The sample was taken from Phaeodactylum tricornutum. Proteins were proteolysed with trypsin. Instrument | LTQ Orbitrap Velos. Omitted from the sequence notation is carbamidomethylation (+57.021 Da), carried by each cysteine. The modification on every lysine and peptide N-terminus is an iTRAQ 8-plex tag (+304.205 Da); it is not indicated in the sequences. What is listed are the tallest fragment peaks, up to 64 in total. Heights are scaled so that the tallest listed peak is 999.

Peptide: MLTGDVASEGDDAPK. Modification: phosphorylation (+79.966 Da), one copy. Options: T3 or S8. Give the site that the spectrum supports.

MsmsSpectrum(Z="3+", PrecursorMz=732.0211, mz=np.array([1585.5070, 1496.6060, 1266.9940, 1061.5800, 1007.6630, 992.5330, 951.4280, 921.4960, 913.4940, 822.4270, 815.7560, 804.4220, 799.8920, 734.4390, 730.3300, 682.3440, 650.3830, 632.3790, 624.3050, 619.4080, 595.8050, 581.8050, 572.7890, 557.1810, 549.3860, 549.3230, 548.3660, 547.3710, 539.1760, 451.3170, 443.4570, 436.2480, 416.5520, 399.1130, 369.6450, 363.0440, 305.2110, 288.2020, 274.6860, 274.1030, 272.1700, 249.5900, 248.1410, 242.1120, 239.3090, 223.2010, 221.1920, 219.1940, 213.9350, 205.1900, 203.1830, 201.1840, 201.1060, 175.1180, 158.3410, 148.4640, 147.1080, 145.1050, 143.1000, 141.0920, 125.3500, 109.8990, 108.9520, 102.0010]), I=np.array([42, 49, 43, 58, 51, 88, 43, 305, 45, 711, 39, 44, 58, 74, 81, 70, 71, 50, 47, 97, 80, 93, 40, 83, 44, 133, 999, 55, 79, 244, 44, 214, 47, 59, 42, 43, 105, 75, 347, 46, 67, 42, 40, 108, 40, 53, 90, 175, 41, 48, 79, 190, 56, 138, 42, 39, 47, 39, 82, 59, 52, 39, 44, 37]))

Site = S8; peptide = MLTGDVAS(+79.97)EGDDAPK. ion(s): b5 at 822.4270, b6 at 921.4960 and b7 at 992.5330 | fits: S8 | does not fit: T3.

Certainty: confident
Ions assigned:
| m/z | ion |
|---|---|
| 274.10 | internal-TGD |
| 274.69 | y2(2+) |
| 305.21 | tag ion |
| 436.25 | b1 |
| 451.32 | y1 |
| 548.37 | y2 |
| 549.32 | b2 |
| 619.41 | y3 |
| 632.38 | b3-H2O |
| 650.38 | b3 |
| 734.44 | y4 |
| 804.42 | b5-H2O |
| 822.43 | b5 |
| 921.50 | b6 |
| 992.53 | b7 |